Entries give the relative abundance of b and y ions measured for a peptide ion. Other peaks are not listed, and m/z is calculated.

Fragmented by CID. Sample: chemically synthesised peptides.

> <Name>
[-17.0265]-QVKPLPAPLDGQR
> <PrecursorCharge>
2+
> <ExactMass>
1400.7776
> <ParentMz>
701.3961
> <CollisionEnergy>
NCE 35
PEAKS
211.108 | 1 <b2>
303.178 | 1 <y2>
339.203 | 8 <b3>
343.185 | 3 <y6++>
360.199 | 39 <y3>
407.745 | 2 <b8++>
427.230 | 4 <y8++>
436.255 | 5 <b4>
475.226 | 13 <y4>
483.772 | 1 <y9++>
521.800 | 9 <b10++>
532.298 | 2 <y10++>
549.340 | 37 <b5>
550.311 | 9 <b11++>
588.310 | 4 <y5>
596.346 | 5 <y11++>
614.340 | 3 <b12++>
645.880 | 2 <y12++>
646.392 | 2 <b6>
685.363 | 27 <y6>
717.429 | 8 <b7>
756.400 | 5 <y7>
814.482 | 1 <b8>
853.453 | 100 <y8>
927.566 | 9 <b9>
966.537 | 4 <y9>
1042.593 | 39 <b10>
1063.589 | 41 <y10>
1227.673 | 2 <b12>

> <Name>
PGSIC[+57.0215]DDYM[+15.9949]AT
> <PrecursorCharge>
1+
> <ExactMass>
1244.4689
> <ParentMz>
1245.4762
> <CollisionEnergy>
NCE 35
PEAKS
501.201 | 1 <y4>
515.228 | 13 <b5>
616.228 | 1 <y5>
630.255 | 83 <b6>
745.282 | 100 <b7>
891.286 | 18 <y7>
908.345 | 44 <b8>
1004.370 | 6 <y8>
1055.381 | 31 <b9>
1091.402 | 6 <y9>
1126.418 | 98 <b10>
1148.423 | 3 <y10>

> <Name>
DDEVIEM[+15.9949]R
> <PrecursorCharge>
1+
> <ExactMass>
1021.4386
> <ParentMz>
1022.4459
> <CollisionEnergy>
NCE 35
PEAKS
322.154 | 5 <y2>
459.172 | 2 <b4>
572.256 | 2 <b5>
663.349 | 8 <y5>
701.299 | 2 <b6>
792.392 | 65 <y6>
848.334 | 1 <b7>
907.419 | 100 <y7>

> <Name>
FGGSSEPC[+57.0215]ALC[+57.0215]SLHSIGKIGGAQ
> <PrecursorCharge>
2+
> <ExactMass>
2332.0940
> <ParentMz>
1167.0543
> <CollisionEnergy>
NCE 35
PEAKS
445.241 | 8 <y5>
565.225 | 5 <b6>
573.336 | 7 <y6>
630.357 | 42 <y7>
720.885 | 1 <y14++>
743.441 | 14 <y8>
795.837 | 1 <b15++>
822.309 | 7 <b8>
830.473 | 42 <y9>
836.419 | 5 <y16++>
852.379 | 2 <b16++>
880.890 | 1 <b17++>
884.945 | 100 <y17++>
893.346 | 9 <b9>
944.938 | 12 <b18++>
949.467 | 14 <y18++>
967.532 | 45 <y10>
992.983 | 28 <y19++>
1001.480 | 61 <b19++>
1006.430 | 12 <b10>
1029.990 | 29 <b20++>
1036.499 | 13 <y20++>
1058.501 | 16 <b21++>
1065.009 | 30 <y21++>
1080.616 | 11 <y11>
1094.020 | 98 <b22++>
1167.648 | 2 <y12>
1253.493 | 3 <b12>
1327.679 | 39 <y13>
1366.577 | 9 <b13>
1440.763 | 22 <y14>
1503.635 | 47 <b14>
1511.800 | 13 <y15>
1590.667 | 17 <b15>
1671.831 | 4 <y16>
1703.752 | 37 <b16>
1760.773 | 9 <b17>
1768.883 | 59 <y17>
1888.868 | 14 <b18>
1984.958 | 3 <y19>

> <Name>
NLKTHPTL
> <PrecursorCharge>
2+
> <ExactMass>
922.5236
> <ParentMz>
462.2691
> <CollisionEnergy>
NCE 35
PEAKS
228.134 | 15 <b2>
229.142 | 2 <b4++>
233.150 | 10 <y2>
234.134 | 1 <y4++>
297.672 | 1 <b5++>
330.202 | 100 <y3>
346.198 | 2 <b6++>
348.706 | 10 <y6++>
356.229 | 5 <b3>
396.722 | 88 <b7++>
405.248 | 44 <y7++>
457.277 | 2 <b4>
467.261 | 1 <y4>
568.309 | 26 <y5>
594.336 | 100 <b5>
691.389 | 3 <b6>
696.404 | 61 <y6>
792.436 | 2 <b7>
809.488 | 4 <y7>